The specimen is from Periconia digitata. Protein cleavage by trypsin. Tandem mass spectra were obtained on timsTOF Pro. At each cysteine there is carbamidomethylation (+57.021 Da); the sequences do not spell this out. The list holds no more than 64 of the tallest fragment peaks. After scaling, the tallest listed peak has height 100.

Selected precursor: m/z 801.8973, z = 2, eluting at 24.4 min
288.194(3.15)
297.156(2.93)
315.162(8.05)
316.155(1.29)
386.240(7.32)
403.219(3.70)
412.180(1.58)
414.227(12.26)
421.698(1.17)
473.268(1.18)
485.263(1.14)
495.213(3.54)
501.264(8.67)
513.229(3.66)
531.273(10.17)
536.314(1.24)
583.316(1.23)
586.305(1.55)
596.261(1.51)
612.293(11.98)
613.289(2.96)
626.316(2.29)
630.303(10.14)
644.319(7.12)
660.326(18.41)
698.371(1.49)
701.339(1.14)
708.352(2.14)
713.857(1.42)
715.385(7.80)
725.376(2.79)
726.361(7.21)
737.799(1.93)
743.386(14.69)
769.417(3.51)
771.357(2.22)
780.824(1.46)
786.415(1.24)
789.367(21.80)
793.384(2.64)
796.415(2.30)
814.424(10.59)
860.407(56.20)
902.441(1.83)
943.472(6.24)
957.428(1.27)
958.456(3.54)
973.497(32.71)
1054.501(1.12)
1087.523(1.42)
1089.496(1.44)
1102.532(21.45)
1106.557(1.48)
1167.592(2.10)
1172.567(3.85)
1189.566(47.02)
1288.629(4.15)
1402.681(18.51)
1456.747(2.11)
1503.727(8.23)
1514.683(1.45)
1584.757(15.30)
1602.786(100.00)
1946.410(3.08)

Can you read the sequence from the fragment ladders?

The 2+ precursor ion, m/z 801.8973, has neutral mass 1601.780 Da.

y ions in order from the C-terminus, measured from water plus a proton (19.018):
y? 660.326: +641.308 = residues left unassigned
y? 789.367: +129.041 = E
y? 860.407: +71.040 = A
y? 973.497: +113.090 = L/I
y? 1102.532: +129.035 = E
y? 1189.566: +87.034 = S
y? 1288.629: +99.063 = V
y? 1402.681: +114.052 = N
y? 1503.727: +101.046 = T
Spacing between the final y ion and MH+: 99.06 = V

Stepping through the b ions from the N-terminus, beginning from a proton (1.007):
b? 315.162: +314.155 = tentatively K + W, or Q + W, order unknown
b? 414.227: +99.065 = V
b? 501.264: +87.037 = S
b? 630.303: +129.039 = E
b? 743.386: +113.083 = L/I
b? 814.424: +71.038 = A
b? 943.472: +129.048 = E
MH+ less water exceeds the last b ion by 641.30, corresponding to residues left unassigned

Reading, N- to C-terminus: VTNVSELAE{641.308} (unresolved stretches are given as masses). I and L are not distinguished.

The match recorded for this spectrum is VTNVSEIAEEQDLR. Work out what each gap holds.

The gap of 641.308 is EQDLR, calculated 641.313.
The whole peptide comes to 1601.790 Da, against 1601.780 measured.

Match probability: 99%
Marked peaks: 297.16 is b3-H2O; 315.16 is b3; 386.24 is a4; 414.23 is b4; 421.70 is y7-H2O++; 473.27 is a5; 501.26 is b5; 612.29 is b6-H2O; 613.29 is b6-NH3; 630.30 is b6; 660.33 is y5; 725.38 is b7-H2O; 726.36 is b7-NH3; 743.39 is b7; 771.36 is y6-H2O; 789.37 is y6; 793.38 is prec-NH3++; 796.42 is b8-H2O; 814.42 is b8; 860.41 is y7; 943.47 is b9; 973.50 is y8; 1054.50 is b10-H2O; 1102.53 is y9; 1189.57 is y10; 1288.63 is y11; 1402.68 is y12; 1503.73 is y13; 1602.79 is prec